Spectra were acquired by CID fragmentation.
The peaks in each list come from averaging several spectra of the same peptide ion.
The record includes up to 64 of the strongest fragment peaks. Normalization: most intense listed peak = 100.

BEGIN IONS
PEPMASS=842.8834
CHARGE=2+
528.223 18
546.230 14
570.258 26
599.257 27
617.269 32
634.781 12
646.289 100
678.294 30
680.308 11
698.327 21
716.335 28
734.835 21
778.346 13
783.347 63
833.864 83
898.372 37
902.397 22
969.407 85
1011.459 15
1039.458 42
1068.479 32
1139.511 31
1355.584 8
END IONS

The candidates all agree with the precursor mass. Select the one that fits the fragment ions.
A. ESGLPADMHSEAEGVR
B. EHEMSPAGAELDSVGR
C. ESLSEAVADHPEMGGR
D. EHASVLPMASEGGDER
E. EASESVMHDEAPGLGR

C, peptide ESLSEAVADHPEMGGR.

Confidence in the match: very high
Fragment annotation:
528.22 b5-H2O
546.23 b5
570.26 y11++
599.26 b6-H2O
617.27 b6
634.78 y12++
646.29 y6
678.29 y13++
698.33 b7-H2O
716.34 b7
734.84 y14++
778.35 y15++
783.35 y7
833.86 p-H2O++
898.37 y8
902.40 b9
969.41 y9
1011.46 a10
1039.46 b10
1068.48 y10
1139.51 y11
1355.58 y13